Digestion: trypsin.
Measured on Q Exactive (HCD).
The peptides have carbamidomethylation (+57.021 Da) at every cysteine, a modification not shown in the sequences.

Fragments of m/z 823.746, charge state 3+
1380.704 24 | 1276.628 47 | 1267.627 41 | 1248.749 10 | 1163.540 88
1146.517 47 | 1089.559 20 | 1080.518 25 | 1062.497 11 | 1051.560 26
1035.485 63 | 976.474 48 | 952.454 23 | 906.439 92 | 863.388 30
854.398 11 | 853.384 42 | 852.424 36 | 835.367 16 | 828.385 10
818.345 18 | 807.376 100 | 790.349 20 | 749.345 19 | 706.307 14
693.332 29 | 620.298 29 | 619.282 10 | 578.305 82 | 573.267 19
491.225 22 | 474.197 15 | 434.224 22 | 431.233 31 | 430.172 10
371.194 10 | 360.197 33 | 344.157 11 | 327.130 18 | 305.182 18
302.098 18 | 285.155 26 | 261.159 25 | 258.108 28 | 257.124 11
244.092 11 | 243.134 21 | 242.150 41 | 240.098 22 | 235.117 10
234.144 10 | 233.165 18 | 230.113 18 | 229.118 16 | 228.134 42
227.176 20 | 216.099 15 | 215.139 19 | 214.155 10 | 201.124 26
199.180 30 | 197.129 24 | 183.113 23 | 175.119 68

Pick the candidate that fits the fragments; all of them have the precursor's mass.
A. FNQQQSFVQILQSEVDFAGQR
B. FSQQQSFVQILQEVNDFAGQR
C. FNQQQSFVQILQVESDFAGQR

B fits best.

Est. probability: 0.99
Fragment annotation: 175.119 is y1+ +R, 360.197 is y3+ +GQ, 431.233 is y4+ +A, 578.305 is y5+ +F, 693.332 is y6+ +D, 807.376 is y7+ +N, 906.439 is y8+ +V, 1035.485 is y9+ +E, 1163.540 is y10+ +Q, 1276.628 is y11+ +L, 491.225 is b4+, 619.282 is b5+ +Q, 706.307 is b6+ +S, 853.384 is b7+ +F, 952.454 is b8+ +V, 1080.518 is b9+ +Q, 790.349 is y7-NH3+, 1146.517 is y10-NH3+, 573.267 is y10-H2O++, 474.197 is b4-NH3+, 835.367 is b7-H2O+, 1062.497 is b9-H2O+, 199.180 is internal-IL-CO, 201.124 is internal-EV-CO, 214.155 is internal-QI-CO, 216.099 is internal-SQ, 227.176 is internal-IL, 228.134 is internal-VQ, 229.118 is internal-EV, 230.113 is internal-QE-CO, 240.098 is internal-QE-H2O, 242.150 is internal-QI, 257.124 is internal-QQ, 258.108 is internal-QE, 344.157 is internal-SQQ, 371.194 is internal-LQE
Probably co-isolated: STQVPHFLLEDLLLNEWEASK [z=3] - 234.144 is y2+, 305.182 is y3+, 434.224 is y4+, 749.345 is y6+, 863.388 is y7+, 976.474 is y8+, 1089.559 is y9+, 1267.627 is b11+